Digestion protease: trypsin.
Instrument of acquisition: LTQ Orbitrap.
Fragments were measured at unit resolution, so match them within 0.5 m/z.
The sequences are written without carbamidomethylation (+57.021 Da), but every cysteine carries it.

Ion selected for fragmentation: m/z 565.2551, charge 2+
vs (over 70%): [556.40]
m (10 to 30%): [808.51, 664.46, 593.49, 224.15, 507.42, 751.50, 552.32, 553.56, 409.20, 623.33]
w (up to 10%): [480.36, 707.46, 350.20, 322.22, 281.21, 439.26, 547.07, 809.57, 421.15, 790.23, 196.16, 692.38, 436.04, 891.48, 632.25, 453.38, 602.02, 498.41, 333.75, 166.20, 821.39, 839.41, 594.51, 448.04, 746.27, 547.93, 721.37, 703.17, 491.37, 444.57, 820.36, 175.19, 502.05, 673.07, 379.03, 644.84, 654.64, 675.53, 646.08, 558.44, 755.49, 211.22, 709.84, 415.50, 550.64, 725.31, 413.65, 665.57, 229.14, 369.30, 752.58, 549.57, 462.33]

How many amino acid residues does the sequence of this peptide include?
Number of residues: 11.

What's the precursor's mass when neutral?
Applying (m/z − 1.00728) × 2 yields 1128.496 Da.

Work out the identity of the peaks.
175.19 y1, 409.20 y3, 480.36 y4, 593.49 y5, 664.46 y6, 751.50 y7, 808.51 y8, 453.38 y9++, 721.37 b8, 462.33 y4-H2O, 224.15 b3-H3PO4, 281.21 b4-H3PO4, 439.26 b6-H3PO4, 552.32 b7-H3PO4, 632.25 b7-H2O, 623.33 b8-H3PO4, 556.40 prec-H2O++, 594.51 y5 13C, 665.57 y6 13C, 752.58 y7 13C, 809.57 y8 13C

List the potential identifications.
* S[Phospho]GPGSALASFR - firm, 99%